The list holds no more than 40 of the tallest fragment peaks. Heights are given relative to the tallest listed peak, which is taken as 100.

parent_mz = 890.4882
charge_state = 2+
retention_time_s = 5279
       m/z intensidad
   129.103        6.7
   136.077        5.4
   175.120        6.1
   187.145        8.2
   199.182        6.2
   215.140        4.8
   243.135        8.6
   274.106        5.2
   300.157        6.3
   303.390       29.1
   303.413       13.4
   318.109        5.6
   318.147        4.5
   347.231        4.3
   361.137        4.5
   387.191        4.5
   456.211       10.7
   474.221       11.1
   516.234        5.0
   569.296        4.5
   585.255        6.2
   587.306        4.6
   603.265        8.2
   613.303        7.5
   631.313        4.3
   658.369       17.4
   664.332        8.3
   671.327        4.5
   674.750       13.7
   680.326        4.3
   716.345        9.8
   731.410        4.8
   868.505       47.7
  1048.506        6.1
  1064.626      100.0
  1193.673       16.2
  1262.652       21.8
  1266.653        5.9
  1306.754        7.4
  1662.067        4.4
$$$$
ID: LSSGELEPVPLPNSGKR (good)
Precursor error: +5.2 ppm | Cleavages seen: 6 of 16 | Organism: Drosophila melanogaster | Precursor neutral mass: 1778.962 Da
Assigned peaks:
175.12,y1
215.14,internal EL-CO
243.14,internal EL
274.11,internal SGE
300.16,internal GEL
361.14,internal SSGE
387.19,internal SGEL
456.21,b5-H2O
474.22,b5
569.30,b6-H2O
587.31,b6
658.37,y6
716.35,b7
868.51,y8
1064.63,y10
1193.67,y11
1306.75,y12

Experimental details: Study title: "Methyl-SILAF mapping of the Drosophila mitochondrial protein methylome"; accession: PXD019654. Organism: Drosophila melanogaster. The enzyme used for digestion was trypsin. Tandem mass spectra were obtained by HCD.